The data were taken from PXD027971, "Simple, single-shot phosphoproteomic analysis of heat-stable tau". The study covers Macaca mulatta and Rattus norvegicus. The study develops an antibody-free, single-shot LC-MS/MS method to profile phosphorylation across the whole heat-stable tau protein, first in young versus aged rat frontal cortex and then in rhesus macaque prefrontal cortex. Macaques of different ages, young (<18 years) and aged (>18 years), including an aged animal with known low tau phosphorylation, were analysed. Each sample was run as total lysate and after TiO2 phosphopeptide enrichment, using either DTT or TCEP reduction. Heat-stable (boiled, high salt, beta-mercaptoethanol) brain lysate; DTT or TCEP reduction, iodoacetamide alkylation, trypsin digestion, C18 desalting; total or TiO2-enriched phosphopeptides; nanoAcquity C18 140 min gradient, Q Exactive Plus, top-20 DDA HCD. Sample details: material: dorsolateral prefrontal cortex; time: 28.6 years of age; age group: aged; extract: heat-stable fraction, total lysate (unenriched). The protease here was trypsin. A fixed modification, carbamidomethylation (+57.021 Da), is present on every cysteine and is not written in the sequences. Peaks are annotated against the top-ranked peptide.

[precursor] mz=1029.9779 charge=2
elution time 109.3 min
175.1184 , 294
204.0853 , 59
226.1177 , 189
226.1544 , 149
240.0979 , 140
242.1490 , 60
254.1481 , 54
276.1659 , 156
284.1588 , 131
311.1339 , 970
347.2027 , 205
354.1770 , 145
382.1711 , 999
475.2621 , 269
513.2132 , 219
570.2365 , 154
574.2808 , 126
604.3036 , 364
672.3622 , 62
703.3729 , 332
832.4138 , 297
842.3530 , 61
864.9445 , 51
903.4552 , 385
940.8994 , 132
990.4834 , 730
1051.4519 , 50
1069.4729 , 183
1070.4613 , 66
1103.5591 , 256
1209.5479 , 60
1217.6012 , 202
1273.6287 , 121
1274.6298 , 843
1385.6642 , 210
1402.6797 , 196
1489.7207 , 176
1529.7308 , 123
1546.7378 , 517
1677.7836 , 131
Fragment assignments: y1 (175.1184), y2 (276.1659), y3 (347.2027), y4 (475.2621), y5 (604.3036), y6 (703.3729), y7 (832.4138), y8 (903.4552), y9 (990.4834), y10 (1103.5591), y11 (1217.6012), y12 (1274.6298), y13 (1402.6797), y14 (1489.7207), y15 (1546.7378), y16 (1677.7836), b2 (240.0979), b3 (311.1339), b4 (382.1711), b5 (513.2132), b6 (570.2365), b9 (842.3530), b11 (1069.4729), y13-NH3 (1385.6642), y15-NH3 (1529.7308), b11-H2O (1051.4519), a4 (354.1770)
Top candidate: [Gln->pyro-Glu]-QQAAMGSQGNLSAEVEQATR (confidence 99%)
Modified residues: cyclisation to pyroglutamate on the N-terminus
Monoisotopic mass: 2057.9436 Da
Error: -1.2 ppm
Observed mass: 2057.941 Da